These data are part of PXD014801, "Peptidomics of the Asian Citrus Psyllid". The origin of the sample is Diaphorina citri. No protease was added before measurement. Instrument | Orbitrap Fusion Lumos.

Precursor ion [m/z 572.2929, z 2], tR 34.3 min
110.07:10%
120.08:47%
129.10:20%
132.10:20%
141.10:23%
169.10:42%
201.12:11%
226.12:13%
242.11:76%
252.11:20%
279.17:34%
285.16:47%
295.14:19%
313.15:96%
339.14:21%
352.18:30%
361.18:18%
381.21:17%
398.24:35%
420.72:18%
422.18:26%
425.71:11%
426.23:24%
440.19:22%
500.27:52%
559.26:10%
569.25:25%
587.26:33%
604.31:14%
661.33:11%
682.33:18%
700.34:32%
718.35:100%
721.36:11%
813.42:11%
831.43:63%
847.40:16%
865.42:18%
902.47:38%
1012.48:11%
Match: SGPAIGGHSTFL - almost certain
Formula: C51H78N14O16; Matched intensity: 77%; Cleavages seen: 8 of 11; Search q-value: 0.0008; Order taken from the database: S1-G2, H8-T10
What each peak is: y7+ (718.35) | b4+ (313.15) | b3+ (242.11) | y8+ (831.43) | y10++ (500.27) | imm F (120.08) | a4+ (285.16) | internal PA (169.10) | y9+ (902.47) | a5+ (398.24) | y2+ (279.17) | y7-H2O+ (700.34) | b5+ (426.23) | internal PA-CO (141.10) | internal GGHS (339.14) | internal GGH (252.11) | y1+ (132.10) | b4-H2O+ (295.14) | b10+ (865.42) | b10-H2O+ (847.40) | y5+ (604.31) | internal GPA (226.12) | y8-H2O+ (813.42) | b11+ (1012.48) | y6+ (661.33) | imm H (110.07)